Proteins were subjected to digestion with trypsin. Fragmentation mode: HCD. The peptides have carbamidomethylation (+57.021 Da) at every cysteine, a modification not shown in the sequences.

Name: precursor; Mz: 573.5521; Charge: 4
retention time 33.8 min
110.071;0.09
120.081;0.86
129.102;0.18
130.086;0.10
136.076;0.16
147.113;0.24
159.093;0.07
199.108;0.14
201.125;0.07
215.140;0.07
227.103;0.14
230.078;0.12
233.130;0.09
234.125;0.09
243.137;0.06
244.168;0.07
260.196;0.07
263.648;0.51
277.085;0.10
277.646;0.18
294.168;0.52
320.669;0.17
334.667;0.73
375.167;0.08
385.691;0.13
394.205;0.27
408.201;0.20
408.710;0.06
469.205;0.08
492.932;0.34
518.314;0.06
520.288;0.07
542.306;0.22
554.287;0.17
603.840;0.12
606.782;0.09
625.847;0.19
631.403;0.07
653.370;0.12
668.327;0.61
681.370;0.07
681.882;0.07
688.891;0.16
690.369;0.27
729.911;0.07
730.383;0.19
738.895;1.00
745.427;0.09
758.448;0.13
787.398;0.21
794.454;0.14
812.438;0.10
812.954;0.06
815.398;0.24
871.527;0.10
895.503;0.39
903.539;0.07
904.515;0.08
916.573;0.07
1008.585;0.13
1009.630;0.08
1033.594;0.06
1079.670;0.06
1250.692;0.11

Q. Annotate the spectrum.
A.
immonium H 110.071
immonium F 120.081
y1-H2O 129.102
y1-NH3 130.086
immonium Y 136.076
y1 147.113
int(PE-CO) 199.108
int(LT) 215.140
int(PE) 227.103
b4^2 277.646
b2 294.168
b5^2 334.667
int(PYN) 375.167
b6^2 408.201
int(PEGNA) 469.205
y13^3 492.932
b4 554.287
b10^2 606.782
y11^2 625.847
b5 668.327
y12-H2O^2 681.370
y12^2 690.369
y13-NH3^2 730.383
y13^2 738.895
a6 787.398
y6 794.454
b6 815.398
y7 895.503
y8 1008.585
y11 1250.692

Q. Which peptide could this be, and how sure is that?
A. RHPYNFPEGNALTYIRNTK, 0.90

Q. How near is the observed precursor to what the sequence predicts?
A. Theoretical m/z = 573.5475, thus error = +8.1 ppm.